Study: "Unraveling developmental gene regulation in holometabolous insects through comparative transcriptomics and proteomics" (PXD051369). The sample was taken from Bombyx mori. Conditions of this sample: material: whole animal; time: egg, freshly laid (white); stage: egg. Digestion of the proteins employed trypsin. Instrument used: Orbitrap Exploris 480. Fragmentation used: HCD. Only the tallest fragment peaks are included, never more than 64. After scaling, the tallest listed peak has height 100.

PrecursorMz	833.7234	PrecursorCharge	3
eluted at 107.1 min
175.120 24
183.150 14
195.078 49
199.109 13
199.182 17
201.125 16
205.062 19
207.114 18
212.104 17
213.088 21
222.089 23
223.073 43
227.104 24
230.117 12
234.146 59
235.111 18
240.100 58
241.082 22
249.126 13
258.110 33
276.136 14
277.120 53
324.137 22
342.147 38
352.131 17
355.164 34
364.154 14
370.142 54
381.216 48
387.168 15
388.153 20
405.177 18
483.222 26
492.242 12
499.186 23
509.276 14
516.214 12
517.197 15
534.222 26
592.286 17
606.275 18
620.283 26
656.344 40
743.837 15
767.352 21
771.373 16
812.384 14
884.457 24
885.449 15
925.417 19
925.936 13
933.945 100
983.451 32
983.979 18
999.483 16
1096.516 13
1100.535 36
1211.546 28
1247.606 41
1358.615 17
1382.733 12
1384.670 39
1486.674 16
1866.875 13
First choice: [Acetyl]-QSFEVPEQQHFTDLDFQFSK
Reliability: 75%
Close rivals: something unlisted, probability 25%
Assigned peaks:
175.120 24 = none
183.150 14 = none
195.078 49 = none
199.109 13 = int(PE-CO)
199.182 17 = none
201.125 16 = none
205.062 19 = none
207.114 18 = int(SF-CO)
212.104 17 = none
213.088 21 = none
222.089 23 = none
223.073 43 = none
227.104 24 = int(PE)
230.117 12 = a2+
234.146 59 = y2+
235.111 18 = int(SF)
240.100 58 = b2-H2O+
241.082 22 = b2-NH3+
249.126 13 = int(FT)
258.110 33 = b2+
276.136 14 = int(FQ)
277.120 53 = int(FE)
324.137 22 = none
342.147 38 = none
352.131 17 = none
355.164 34 = int(PEQ)
364.154 14 = int(SFE)
370.142 54 = none
381.216 48 = y3+
387.168 15 = b3-H2O+
388.153 20 = b3-NH3+
405.177 18 = b3+
483.222 26 = int(PEQQ)
492.242 12 = none
499.186 23 = none
509.276 14 = y4+
516.214 12 = b4-H2O+
517.197 15 = b4-NH3+
534.222 26 = b4+
592.286 17 = none
606.275 18 = none
620.283 26 = int(PEQQH)
656.344 40 = y5+
743.837 15 = none
767.352 21 = int(PEQQHF)
771.373 16 = y6+
812.384 14 = y13-NH3++
884.457 24 = y7+
885.449 15 = none
925.417 19 = none
925.936 13 = none
933.945 100 = y15++
983.451 32 = none
983.979 18 = none
999.483 16 = y8+
1096.516 13 = none
1100.535 36 = y9+
1211.546 28 = none
1247.606 41 = y10+
1358.615 17 = none
1382.733 12 = none
1384.670 39 = y11+
1486.674 16 = none
1866.875 13 = y15+